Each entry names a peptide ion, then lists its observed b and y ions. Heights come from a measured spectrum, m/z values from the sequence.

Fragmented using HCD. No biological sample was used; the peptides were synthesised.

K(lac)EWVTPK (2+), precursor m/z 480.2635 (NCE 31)
147.113 (47%) y1,
244.166 (100%) y2,
330.166 (45%) b2,
345.213 (44%) y3,
444.282 (13%) y4,
516.245 (37%) b3,
615.314 (13%) b4,
630.361 (83%) y5,
716.361 (10%) b5,
759.404 (40%) y6

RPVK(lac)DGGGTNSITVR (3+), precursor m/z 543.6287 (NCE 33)
175.119 (45%) y1,
254.161 (14%) b2,
274.187 (12%) y2,
277.176 (5%) b4(2+),
288.179 (1%) y5(2+),
334.690 (8%) b5(2+),
353.230 (43%) b3,
363.201 (10%) b6(2+),
375.235 (100%) y3,
391.711 (10%) b7(2+),
420.222 (6%) b8(2+),
470.746 (7%) b9(2+),
481.257 (1%) y10(2+),
488.319 (56%) y4,
527.767 (2%) b10(2+),
553.346 (22%) b4,
571.283 (7%) b11(2+),
575.351 (76%) y5,
668.373 (38%) b5,
689.394 (71%) y6,
725.394 (25%) b6,
782.416 (38%) b7,
790.442 (12%) y7,
839.437 (46%) b8,
847.463 (11%) y8,
904.485 (10%) y9,
940.485 (19%) b9,
961.506 (9%) y10,
1054.528 (6%) b10,
1076.533 (8%) y11,
1141.560 (7%) b11

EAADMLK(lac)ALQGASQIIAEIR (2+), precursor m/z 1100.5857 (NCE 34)
175.119 (53%) y1,
201.087 (8%) b2,
288.203 (51%) y2,
488.283 (30%) y4,
518.192 (12%) b5,
601.367 (20%) y5,
631.276 (15%) b6,
714.451 (9%) y6,
831.392 (11%) b7,
929.541 (26%) y8,
1000.579 (17%) y9,
1057.600 (100%) y10,
1185.659 (78%) y11,
1298.743 (65%) y12,
1369.780 (96%) y13,
1569.896 (48%) y14

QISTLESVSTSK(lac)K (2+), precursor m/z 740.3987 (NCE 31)
147.113 (32%) y1,
242.150 (80%) b2,
329.182 (28%) b3,
347.229 (24%) y2,
430.230 (17%) b4,
434.261 (32%) y3,
535.309 (30%) y4,
543.314 (2%) b5,
622.341 (100%) y5,
672.356 (1%) b6,
676.369 (2%) y12(2+),
721.409 (26%) y6,
759.388 (1%) b7,
808.441 (98%) y7,
858.457 (1%) b8,
937.484 (68%) y8,
945.489 (3%) b9,
1050.568 (41%) y9,
1133.568 (5%) b11,
1151.615 (23%) y10,
1238.647 (87%) y11,
1333.685 (1%) b12,
1351.731 (1%) y12